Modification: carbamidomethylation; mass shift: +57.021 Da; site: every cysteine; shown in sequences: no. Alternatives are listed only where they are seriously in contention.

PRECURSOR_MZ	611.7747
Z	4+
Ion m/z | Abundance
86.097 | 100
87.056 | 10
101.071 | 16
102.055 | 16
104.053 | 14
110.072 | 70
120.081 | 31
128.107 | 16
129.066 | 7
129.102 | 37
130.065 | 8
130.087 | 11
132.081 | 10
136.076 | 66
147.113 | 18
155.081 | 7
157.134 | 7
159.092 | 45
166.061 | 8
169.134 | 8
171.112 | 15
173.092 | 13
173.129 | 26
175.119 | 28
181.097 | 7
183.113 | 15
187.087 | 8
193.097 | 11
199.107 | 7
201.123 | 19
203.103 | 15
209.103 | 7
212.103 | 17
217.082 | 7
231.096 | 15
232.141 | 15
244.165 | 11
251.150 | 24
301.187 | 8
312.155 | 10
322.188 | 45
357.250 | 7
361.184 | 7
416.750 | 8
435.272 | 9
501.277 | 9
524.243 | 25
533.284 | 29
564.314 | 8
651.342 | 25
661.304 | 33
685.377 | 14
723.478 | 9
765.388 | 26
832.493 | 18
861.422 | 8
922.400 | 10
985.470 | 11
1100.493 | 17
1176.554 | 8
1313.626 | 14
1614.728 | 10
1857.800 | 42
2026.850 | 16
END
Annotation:
175.119  y1 +R
232.141  y2 +G
361.184  y3 +E
181.097  y3++
524.243  y4 +Y
661.304  y5 +H
861.422  y7 +SL
1176.554  y10 +SLD
1313.626  y11 +H
1857.800  y16
201.123  b2 +VT
2026.850  y17-NH3
183.113  b2-H2O
312.155  b3-H2O
173.129  a2
203.103  int(TE-CO)
231.096  int(TE)
251.150  int(LH)
86.097  imm. L/I
101.071  imm. Q
102.055  imm. E
110.072  imm. H
136.076  imm. Y
159.092  imm. W
Candidates, best first:
#1 VTEAWDEDGQHSLDSLHYEGR 0.99
Modifications: none
Calculated mass: 2443.0676 Da
Mass error: +0.8 ppm
Share of listed intensity explained: 54%
Bond coverage: 10 of 20
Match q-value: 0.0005
Source protein: Hedgehog protein (NEMVEDRAFT_v1g241466, A7RY14)
Species: Nematostella vectensis
Measured neutral mass: 2443.070 Da
Residues the ladder does not order: V1-T2, E3-W5, D6-Q10, S12-D14, S15-L16

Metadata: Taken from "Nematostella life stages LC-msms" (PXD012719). Sampled organism(s): Nematostella vectensis. Digestion was done with trypsin. The experiment used Q Exactive as its mass spectrometer. Peaks come from MaxQuant's processed lists, in which most multiply charged fragments are given as 1+.